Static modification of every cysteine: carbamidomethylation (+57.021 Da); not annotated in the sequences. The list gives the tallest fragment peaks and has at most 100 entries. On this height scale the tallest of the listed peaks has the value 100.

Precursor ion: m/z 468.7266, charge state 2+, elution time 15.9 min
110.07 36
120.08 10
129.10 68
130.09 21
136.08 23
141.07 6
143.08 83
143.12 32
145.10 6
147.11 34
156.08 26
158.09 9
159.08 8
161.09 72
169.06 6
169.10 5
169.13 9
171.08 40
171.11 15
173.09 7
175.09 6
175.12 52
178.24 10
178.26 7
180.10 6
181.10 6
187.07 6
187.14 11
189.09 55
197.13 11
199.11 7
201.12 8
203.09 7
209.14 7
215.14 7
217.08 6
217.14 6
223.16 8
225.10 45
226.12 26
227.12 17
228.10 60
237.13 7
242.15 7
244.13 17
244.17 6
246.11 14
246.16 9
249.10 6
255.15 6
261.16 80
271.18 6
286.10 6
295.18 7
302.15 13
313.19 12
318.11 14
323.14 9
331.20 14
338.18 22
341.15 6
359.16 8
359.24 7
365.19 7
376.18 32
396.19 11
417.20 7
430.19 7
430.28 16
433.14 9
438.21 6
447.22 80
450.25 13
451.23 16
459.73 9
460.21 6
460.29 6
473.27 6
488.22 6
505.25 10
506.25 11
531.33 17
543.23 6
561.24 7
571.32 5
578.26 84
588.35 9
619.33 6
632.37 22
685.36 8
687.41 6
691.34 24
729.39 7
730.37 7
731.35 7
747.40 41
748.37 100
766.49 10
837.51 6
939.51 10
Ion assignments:
* 147.11 = y1
* 261.16 = y2
* 376.18 = y3
* 447.22 = y4
* 578.26 = y5
* 691.34 = y6
* 748.37 = y7
* 189.09 = b2
* 246.11 = b3
* 129.10 = y1-H2O
* 130.09 = y1-NH3
* 244.13 = y2-NH3
* 359.16 = y3-NH3
* 430.19 = y4-NH3
* 561.24 = y5-NH3
* 731.35 = y7-NH3
* 171.08 = b2-H2O
* 228.10 = b3-H2O
* 161.09 = a2
* 460.21 = precursor-NH3++
* 141.07 = int TG-H2O
* 143.12 = int GL-CO
* 159.08 = int TG
* 171.11 = int GL
* 175.09 = int MA-CO
* 187.07 = int AD
* 203.09 = int MA
* 302.15 = int GLM
* 318.11 = int MAD
Ranking:
- STGLMADNK: 0.99
Monoisotopic mass: 935.4382 Da | Share of listed intensity explained: 51% | Bonds covered: 7 of 8

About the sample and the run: In terms of species, the sample is from Moorella thermoacetica ATCC 39073. Proteins extracted with 1% SDS and 8 M urea, sonicated, trypsin digested, C18 spin column cleanup; EASY-nano-LC 1200 coupled to Orbitrap Fusion Lumos, DDA, label-free. Sample details: strain: ATCC 39073. Protein cleavage by trypsin. Fragmentation: HCD; instrument: Orbitrap Fusion Lumos.